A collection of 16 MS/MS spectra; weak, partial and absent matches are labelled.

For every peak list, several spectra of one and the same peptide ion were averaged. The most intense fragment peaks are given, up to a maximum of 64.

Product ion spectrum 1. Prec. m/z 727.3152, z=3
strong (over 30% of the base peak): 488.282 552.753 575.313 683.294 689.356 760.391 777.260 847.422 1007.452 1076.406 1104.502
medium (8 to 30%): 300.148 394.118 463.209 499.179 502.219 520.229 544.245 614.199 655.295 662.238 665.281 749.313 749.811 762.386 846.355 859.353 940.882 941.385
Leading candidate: EAVYGYYDDPC[Carbamidomethyl]SANSPLMK [99%]
Mods: carbamidomethylation on C11
Elemental formula: C95H138N22O33S2
Calculated mass: 2178.9238 Da
Explained intensity: 90%
Backbone bonds with an ion: 12 of 18
Annotation:
* 552.753 = y10(2+)
* 847.422 = y8
* 689.356 = y6
* 683.294 = b6
* 760.391 = y7
* 1104.502 = y10
* 1076.406 = b9
* 575.313 = y5
* 1007.452 = y9
* 488.282 = y4
* 941.385 = y16(2+) isotope
* 749.811 = y13(2+) isotope
* 749.313 = y13(2+)
* 394.118 = YDD internal
* 655.295 = a6
* 300.148 = b3
* 940.882 = y16(2+)
* 665.281 = b6-H2O
* 502.219 = b5-H2O
* 846.355 = b7
* 520.229 = b5
* 859.353 = y15(2+)
* 463.209 = b4
* 499.179 = GYYD internal
* 544.245 = y10-NH3(2+)

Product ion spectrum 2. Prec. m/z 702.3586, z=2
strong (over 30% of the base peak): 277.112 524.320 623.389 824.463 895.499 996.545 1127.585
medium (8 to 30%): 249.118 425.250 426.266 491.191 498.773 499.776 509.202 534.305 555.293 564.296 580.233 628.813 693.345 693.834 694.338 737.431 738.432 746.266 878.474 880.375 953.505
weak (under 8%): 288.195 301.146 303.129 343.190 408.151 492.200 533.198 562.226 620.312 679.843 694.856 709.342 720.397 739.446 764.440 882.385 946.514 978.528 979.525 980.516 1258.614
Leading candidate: FEMTASNVVHLR [99%]
Mods: none
Elemental formula: C61H98N18O18S
Calculated mass: 1402.7027 Da
Explained intensity: 84%
Backbone bonds with an ion: 10 of 11
Annotation:
* 824.463 = y7
* 895.499 = y8
* 996.545 = y9
* 1127.585 = y10
* 277.112 = b2
* 524.320 = y4
* 623.389 = y5
* 249.118 = a2
* 737.431 = y6
* 564.296 = y10(2+)
* 425.250 = y3
* 491.191 = b4-H2O
* 628.813 = y11(2+)
* 880.375 = b8
* 694.338 = p-NH3(2+) isotope
* 693.834 = p-NH3(2+)
* 580.233 = b5
* 693.345 = p-H2O(2+)
* 555.293 = y10-H2O(2+)
* 878.474 = y8-NH3
* 498.773 = y9(2+)
* 509.202 = b4
* 620.312 = y11-NH3(2+)
* 408.151 = b3
* 980.516 = y9-NH3 isotope
* 288.195 = y2
* 492.200 = b4-H2O isotope
* 979.525 = y9-NH3
* 978.528 = y9-H2O
* 562.226 = b5-H2O
* 301.146 = SNV internal
* 720.397 = y6-NH3

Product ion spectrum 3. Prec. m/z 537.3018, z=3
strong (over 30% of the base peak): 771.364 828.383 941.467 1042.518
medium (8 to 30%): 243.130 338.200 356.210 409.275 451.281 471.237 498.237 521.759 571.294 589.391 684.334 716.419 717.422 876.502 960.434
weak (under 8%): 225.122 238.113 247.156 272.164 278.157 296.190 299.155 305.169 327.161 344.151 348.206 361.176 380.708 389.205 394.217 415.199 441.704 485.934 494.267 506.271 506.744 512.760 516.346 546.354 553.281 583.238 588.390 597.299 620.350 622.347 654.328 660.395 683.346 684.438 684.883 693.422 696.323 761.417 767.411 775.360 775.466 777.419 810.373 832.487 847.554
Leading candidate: ELLLVTLGSSVHDAR [99%]
Mods: none
Elemental formula: C70H120N20O23
Calculated mass: 1608.8835 Da
Explained intensity: 59%
Backbone bonds with an ion: 11 of 14
Annotation:
* 828.383 = y8
* 1042.518 = y10
* 941.467 = y9
* 771.364 = y7
* 498.237 = y4
* 521.759 = y10(2+)
* 684.334 = y6
* 243.130 = b2
* 356.210 = b3
* 571.294 = y11(2+)
* 451.281 = b4-H2O
* 471.237 = y9(2+)
* 338.200 = b3-H2O
* 512.760 = y10-H2O(2+)
* 597.299 = y5
* 344.151 = y3-NH3
* 810.373 = y8-H2O
* 299.155 = y5(2+)
* 361.176 = y3
* 225.122 = b2-H2O

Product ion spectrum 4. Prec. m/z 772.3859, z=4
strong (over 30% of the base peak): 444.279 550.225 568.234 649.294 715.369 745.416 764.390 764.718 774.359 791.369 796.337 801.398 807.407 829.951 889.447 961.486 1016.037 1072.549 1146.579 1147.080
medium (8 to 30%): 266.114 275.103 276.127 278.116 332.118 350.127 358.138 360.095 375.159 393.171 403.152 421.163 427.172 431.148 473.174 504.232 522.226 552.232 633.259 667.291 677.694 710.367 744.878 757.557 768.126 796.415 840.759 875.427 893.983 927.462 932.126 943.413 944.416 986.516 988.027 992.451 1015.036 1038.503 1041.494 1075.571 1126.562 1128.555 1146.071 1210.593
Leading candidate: EYGAFVEFN[Deamidated]GGQQGLLHISELSHQPVTK [90%]
Mods: deamidation on N9
Elemental formula: C139H208N36O44
Calculated mass: 3085.5145 Da
Explained intensity: 62%
Backbone bonds with an ion: 14 of 27
Annotation:
* 764.718 = y21(3+) isotope
* 1072.549 = y20(2+)
* 829.951 = y15(2+)
* 1147.080 = b21(2+) 2nd isotope
* 764.390 = y21(3+)
* 715.369 = y20(3+)
* 889.447 = y24(3+)
* 550.225 = b5-H2O
* 807.407 = y22(3+)
* 649.294 = b6-H2O
* 796.337 = b7
* 1146.579 = b21(2+) isotope
* 444.279 = y4
* 568.234 = b5
* 393.171 = a4
* 986.516 = y18(2+)
* 403.152 = b4-H2O
* 1210.593 = y22(2+)
* 667.291 = b6
* 332.118 = b3-H2O
* 350.127 = b3
* 1146.071 = b21(2+)
* 276.127 = GAF internal
* 421.163 = b4
* 796.415 = y7
* 893.983 = y16(2+)
* 1015.036 = y19(2+)
* 275.103 = b2-H2O
* 768.126 = p-NH3(4+)
* 944.416 = b8 isotope
* 744.878 = y13(2+)
* 943.413 = b8
* 932.126 = y26(3+)
* 358.138 = N[Deamidated]GGQ internal

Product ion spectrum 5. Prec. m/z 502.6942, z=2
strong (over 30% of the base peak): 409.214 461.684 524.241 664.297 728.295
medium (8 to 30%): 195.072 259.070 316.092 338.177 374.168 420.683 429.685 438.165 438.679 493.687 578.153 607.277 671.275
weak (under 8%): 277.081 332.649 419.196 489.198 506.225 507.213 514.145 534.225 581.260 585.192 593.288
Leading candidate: EM[Oxidation]GM[Oxidation]DAYR [99%]
Mods: oxidation on M2 and oxidation on M4
Elemental formula: C39H61N11O16S2
Calculated mass: 1003.3739 Da
Explained intensity: 73%
Backbone bonds with an ion: 6 of 7
Annotation:
* 728.295 = y6
* 664.297 = y6-CH4SO
* 524.241 = y4
* 409.214 = y3
* 338.177 = y2
* 493.687 = p-H2O(2+)
* 316.092 = b3-H2O
* 671.275 = y5
* 607.277 = y5-CH4SO
* 259.070 = b2-H2O
* 438.165 = y7(2+)
* 578.153 = b5-H2O
* 277.081 = b2
* 507.213 = y4-NH3
* 506.225 = y4-H2O

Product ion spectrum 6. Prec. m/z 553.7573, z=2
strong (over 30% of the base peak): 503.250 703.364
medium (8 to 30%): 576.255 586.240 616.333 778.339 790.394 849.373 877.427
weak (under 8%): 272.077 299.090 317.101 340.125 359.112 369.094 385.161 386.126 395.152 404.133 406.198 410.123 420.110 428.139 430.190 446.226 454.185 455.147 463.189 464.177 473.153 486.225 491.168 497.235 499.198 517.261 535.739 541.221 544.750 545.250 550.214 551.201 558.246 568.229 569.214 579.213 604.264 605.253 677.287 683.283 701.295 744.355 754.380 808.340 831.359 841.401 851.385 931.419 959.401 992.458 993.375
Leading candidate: GGDSSSIPSGSR [99%]
Mods: none
Elemental formula: C42H71N15O20
Calculated mass: 1105.5000 Da
Explained intensity: 63%
Backbone bonds with an ion: 7 of 11
Taxon: Zea mays
Annotation:
* 503.250 = y5
* 703.364 = y7
* 790.394 = y8
* 616.333 = y6
* 877.427 = y9
* 586.240 = b7-H2O
* 473.153 = b6-H2O
* 406.198 = y4
* 545.250 = p-H2O(2+) isotope
* 544.750 = p-H2O(2+)
* 386.126 = b5-H2O
* 317.101 = b4
* 486.225 = y5-NH3
* 491.168 = b6
* 299.090 = b4-H2O
* 404.133 = b5
* 701.295 = b8
* 683.283 = b8-H2O
* 992.458 = y10

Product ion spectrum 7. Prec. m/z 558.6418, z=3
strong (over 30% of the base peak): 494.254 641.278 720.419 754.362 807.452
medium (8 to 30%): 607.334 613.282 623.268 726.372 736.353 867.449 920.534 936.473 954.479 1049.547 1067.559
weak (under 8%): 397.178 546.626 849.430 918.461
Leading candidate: EERPEILSLLPSYK [90%]
Mods: none
Elemental formula: C76H124N18O24
Calculated mass: 1672.9036 Da
Explained intensity: 98%
Backbone bonds with an ion: 6 of 13
Annotation:
* 494.254 = y4
* 754.362 = b6
* 807.452 = y7
* 641.278 = b5
* 720.419 = y6
* 607.334 = y5
* 736.353 = b6-H2O
* 623.268 = b5-H2O
* 726.372 = a6
* 867.449 = b7
* 1067.559 = b9
* 936.473 = b8-H2O
* 920.534 = y8
* 1049.547 = b9-H2O
* 613.282 = a5
* 954.479 = b8
* 397.178 = b3-H2O
* 849.430 = b7-H2O

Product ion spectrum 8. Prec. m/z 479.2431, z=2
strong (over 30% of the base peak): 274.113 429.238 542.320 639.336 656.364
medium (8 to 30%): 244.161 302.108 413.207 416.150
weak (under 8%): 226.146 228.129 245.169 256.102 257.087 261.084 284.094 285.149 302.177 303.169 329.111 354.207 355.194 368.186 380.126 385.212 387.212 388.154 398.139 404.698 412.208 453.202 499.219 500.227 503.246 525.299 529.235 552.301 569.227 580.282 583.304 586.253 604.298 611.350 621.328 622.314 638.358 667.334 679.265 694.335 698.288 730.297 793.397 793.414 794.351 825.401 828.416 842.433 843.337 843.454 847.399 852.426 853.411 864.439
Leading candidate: DWNIGQPK [99%]
Mods: none
Elemental formula: C43H64N12O13
Calculated mass: 956.4716 Da
Explained intensity: 74%
Backbone bonds with an ion: 6 of 7
Annotation:
* 656.364 = y6
* 274.113 = a2
* 429.238 = y4
* 639.336 = y6-NH3
* 542.320 = y5
* 244.161 = y2
* 302.108 = b2
* 413.207 = y7-NH3(2+)
* 416.150 = b3
* 284.094 = b2-H2O
* 355.194 = y3-NH3
* 529.235 = b4
* 228.129 = NI internal
* 398.139 = b3-H2O
* 285.149 = NIG internal
* 226.146 = y2-H2O
* 525.299 = y5-NH3
* 354.207 = y3-H2O
* 388.154 = a3
* 569.227 = b5-NH3
* 842.433 = y7
* 412.208 = y4-NH3
* 825.401 = y7-NH3
* 586.253 = b5

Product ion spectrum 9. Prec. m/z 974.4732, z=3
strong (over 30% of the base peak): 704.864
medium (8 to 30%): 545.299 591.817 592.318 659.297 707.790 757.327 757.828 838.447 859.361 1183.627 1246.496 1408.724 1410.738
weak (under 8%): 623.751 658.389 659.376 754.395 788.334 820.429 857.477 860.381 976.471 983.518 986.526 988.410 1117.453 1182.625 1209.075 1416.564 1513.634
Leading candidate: FVEPDAEAEEEPAVPEPVEAQLAAAGAGK [90%]
Mods: none
Elemental formula: C128H197N31O47
Calculated mass: 2920.3978 Da
Explained intensity: 70%
Backbone bonds with an ion: 13 of 28
Annotation:
* 704.864 = y15(2+)
* 1246.496 = b11
* 592.318 = y13(2+) isotope
* 838.447 = y18(2+)
* 859.361 = b8
* 591.817 = y13(2+)
* 659.297 = b6
* 1408.724 = y15
* 545.299 = y7
* 754.395 = y16(2+)
* 986.526 = y11
* 1182.625 = y13
* 1513.634 = b14
* 988.410 = b9
* 1117.453 = b10
* 658.389 = y8
* 857.477 = y10
* 788.334 = b7

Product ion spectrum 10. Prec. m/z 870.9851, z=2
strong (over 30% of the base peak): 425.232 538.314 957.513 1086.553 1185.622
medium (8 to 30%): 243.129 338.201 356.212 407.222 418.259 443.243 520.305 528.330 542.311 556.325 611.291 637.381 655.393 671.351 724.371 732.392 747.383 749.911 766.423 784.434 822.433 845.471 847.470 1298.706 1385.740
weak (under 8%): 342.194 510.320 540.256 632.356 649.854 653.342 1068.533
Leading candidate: EILSIVEPLDDVAISK [99%]
Mods: none
Elemental formula: C78H133N17O27
Calculated mass: 1739.9557 Da
Explained intensity: 84%
Backbone bonds with an ion: 9 of 15
Annotation:
* 957.513 = y9
* 538.314 = b5-H2O
* 1185.622 = y11
* 1086.553 = y10
* 425.232 = b4-H2O
* 443.243 = b4
* 655.393 = b6
* 556.325 = b5
* 784.434 = b7
* 637.381 = b6-H2O
* 356.212 = b3
* 528.330 = a5
* 243.129 = b2
* 418.259 = y4
* 766.423 = b7-H2O
* 1385.740 = y13
* 1298.706 = y12
* 749.911 = y14(2+)
* 338.201 = b3-H2O
* 747.383 = y7
* 611.291 = PLDDVA internal
* 632.356 = y6
* 1068.533 = y10-H2O
* 649.854 = y12(2+)
* 342.194 = IVE internal
* 540.256 = PLDDV internal

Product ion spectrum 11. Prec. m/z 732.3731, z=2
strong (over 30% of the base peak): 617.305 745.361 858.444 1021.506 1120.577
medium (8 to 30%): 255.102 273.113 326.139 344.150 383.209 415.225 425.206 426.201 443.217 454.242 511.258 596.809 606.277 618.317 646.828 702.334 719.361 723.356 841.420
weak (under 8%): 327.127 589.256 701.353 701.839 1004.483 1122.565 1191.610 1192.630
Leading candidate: GNTAVYLQYAHAR [99%]
Mods: none
Elemental formula: C65H98N20O19
Calculated mass: 1462.7317 Da
Explained intensity: 95%
Backbone bonds with an ion: 9 of 12
Annotation:
* 1021.506 = y8
* 858.444 = y7
* 745.361 = y6
* 617.305 = y5
* 1120.577 = y9
* 344.150 = b4
* 326.139 = b4-H2O
* 443.217 = b5
* 383.209 = y3
* 454.242 = y4
* 415.225 = a5
* 723.356 = p-H2O(2+)
* 618.317 = y5 isotope
* 255.102 = b3-H2O
* 511.258 = y8(2+)
* 646.828 = y11(2+)
* 425.206 = b5-H2O
* 606.277 = b6
* 719.361 = b7
* 841.420 = y7-NH3
* 273.113 = b3
* 702.334 = b7-NH3
* 1191.610 = y10
* 327.127 = b4-NH3
* 1004.483 = y8-NH3
* 589.256 = b6-NH3
* 701.353 = b7-H2O
* 1192.630 = y10 isotope

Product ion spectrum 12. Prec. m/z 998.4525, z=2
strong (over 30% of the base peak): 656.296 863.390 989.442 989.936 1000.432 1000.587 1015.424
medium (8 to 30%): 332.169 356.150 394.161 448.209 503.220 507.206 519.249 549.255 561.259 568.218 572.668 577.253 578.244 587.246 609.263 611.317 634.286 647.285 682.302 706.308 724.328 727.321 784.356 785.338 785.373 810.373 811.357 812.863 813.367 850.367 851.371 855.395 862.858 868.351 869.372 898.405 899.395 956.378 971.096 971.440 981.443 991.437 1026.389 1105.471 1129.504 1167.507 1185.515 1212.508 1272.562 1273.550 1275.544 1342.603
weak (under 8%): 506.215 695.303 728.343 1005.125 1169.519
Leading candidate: EAATGFFSGIC[Carbamidomethyl]AGAHASADR [99%]
Mods: carbamidomethylation on C11
Elemental formula: C84H126N26O29S
Calculated mass: 1994.8905 Da
Explained intensity: 44%
Backbone bonds with an ion: 13 of 19
Annotation:
* 989.936 = p-NH3(2+)
* 989.442 = p-H2O(2+)
* 1015.424 = y10
* 656.296 = y6
* 1272.562 = y13
* 724.328 = b7
* 1185.515 = y12
* 519.249 = y5
* 784.356 = y8
* 868.351 = b9
* 549.255 = a6
* 706.308 = b7-H2O
* 855.395 = y9
* 862.858 = y17(2+)
* 1212.508 = b12
* 448.209 = y4
* 577.253 = b6
* 811.357 = b8
* 898.405 = y18(2+)
* 727.321 = y7
* 1273.550 = y13 isotope
* 981.443 = b10
* 850.367 = b9-H2O
* 1167.507 = y12-H2O

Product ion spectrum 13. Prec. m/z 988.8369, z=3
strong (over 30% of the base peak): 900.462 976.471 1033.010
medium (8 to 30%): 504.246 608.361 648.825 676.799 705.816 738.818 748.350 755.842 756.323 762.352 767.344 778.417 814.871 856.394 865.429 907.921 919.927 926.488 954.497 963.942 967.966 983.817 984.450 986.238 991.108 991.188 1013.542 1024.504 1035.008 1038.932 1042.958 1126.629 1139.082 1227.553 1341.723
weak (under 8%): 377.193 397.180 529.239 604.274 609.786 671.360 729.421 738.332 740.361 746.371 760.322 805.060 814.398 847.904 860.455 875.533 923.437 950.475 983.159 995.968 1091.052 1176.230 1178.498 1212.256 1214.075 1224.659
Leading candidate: EHNFDLSNPANISAISQLLPIWQSNR [90%]
Mods: none
Elemental formula: C131H202N38O41
Calculated mass: 2963.4890 Da
Explained intensity: 41%
Backbone bonds with an ion: 7 of 25
Annotation:
* 900.462 = y7
* 1033.010 = b19(2+)
* 976.471 = b18(2+)
* 1013.542 = y8
* 919.927 = b17(2+)
* 1341.723 = y11
* 1126.629 = y9
* 755.842 = b14(2+)
* 504.246 = y4
* 1024.504 = b19-NH3(2+)
* 756.323 = b6
* 983.159 = p-NH3(3+)
* 397.180 = NPAN internal
* 671.360 = y11(2+)

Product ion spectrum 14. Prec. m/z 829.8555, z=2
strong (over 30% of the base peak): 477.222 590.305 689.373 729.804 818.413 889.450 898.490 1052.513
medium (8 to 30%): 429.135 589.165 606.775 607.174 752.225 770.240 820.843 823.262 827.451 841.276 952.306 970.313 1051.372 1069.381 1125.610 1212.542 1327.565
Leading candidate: EAMDC[Carbamidomethyl]YAEVLGEGSK [99%]
Mods: carbamidomethylation on C5
Elemental formula: C68H107N17O27S2
Calculated mass: 1657.6964 Da
Explained intensity: 90%
Backbone bonds with an ion: 9 of 14
Annotation:
* 889.450 = y9
* 477.222 = y5
* 818.413 = y8
* 590.305 = y6
* 689.373 = y7
* 1052.513 = y10
* 729.804 = y13(2+)
* 823.262 = b7-H2O
* 589.165 = b5-H2O
* 770.240 = b6
* 607.174 = b5
* 1212.542 = y11
* 429.135 = b4-H2O
* 1327.565 = y12
* 820.843 = p-H2O(2+)
* 841.276 = b7
* 752.225 = b6-H2O
* 1069.381 = b9
* 952.306 = b8-H2O
* 970.313 = b8
* 1051.372 = b9-H2O
* 606.775 = y11(2+)

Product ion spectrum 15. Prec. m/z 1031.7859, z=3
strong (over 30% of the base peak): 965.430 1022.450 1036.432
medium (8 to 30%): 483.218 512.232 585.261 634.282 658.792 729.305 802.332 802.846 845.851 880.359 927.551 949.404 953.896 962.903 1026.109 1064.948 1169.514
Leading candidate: EGMGGGGSHVDPFDIFSSFFGPSFGGGGGSSR [60%]
Annotation:
* 1022.450 = y12
* 965.430 = y11
* 1036.432 = b20(2+)
* 880.359 = b18-H2O(2+)
* 634.282 = y8
* 1064.948 = b21(2+)
* 953.896 = b19-H2O(2+)
* 1169.514 = y13
* 962.903 = b19(2+)
* 483.218 = y11(2+)
* 585.261 = y13(2+)
* 802.332 = b16(2+)
* 845.851 = b17(2+)
* 658.792 = y14(2+)
* 802.846 = b16(2+) isotope

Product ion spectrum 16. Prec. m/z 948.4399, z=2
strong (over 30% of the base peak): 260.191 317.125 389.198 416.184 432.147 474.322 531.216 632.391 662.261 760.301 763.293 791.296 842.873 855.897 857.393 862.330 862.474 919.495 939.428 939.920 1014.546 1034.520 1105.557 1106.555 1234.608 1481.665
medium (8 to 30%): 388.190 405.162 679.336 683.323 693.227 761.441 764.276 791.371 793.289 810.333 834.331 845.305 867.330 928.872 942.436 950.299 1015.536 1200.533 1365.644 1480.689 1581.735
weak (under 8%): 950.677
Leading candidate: GQMVDMEAN[Deamidated]GTEGTTLLK [99%]
Mods: deamidation on N9
Elemental formula: C77H130N20O31S2
Calculated mass: 1894.8652 Da
Explained intensity: 69%
Backbone bonds with an ion: 13 of 17
Annotation:
* 939.920 = p-NH3(2+)
* 1034.520 = y10
* 791.296 = b7
* 1106.555 = y11 isotope
* 1105.557 = y11
* 531.216 = b5
* 862.330 = b8
* 662.261 = b6
* 862.474 = y8
* 1234.608 = y12
* 763.293 = a7
* 260.191 = y2
* 416.184 = b4
* 939.428 = p-H2O(2+)
* 855.897 = y16(2+)
* 317.125 = b3
* 919.495 = y9
* 474.322 = y4
* 632.391 = y6
* 1480.689 = y14
* 388.190 = a4
* 1365.644 = y13
* 761.441 = y7
* 683.323 = y13(2+)
* 845.305 = b8-NH3
* 834.331 = a8

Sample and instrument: Source species: Zea mays. Spectra were acquired by CID fragmentation.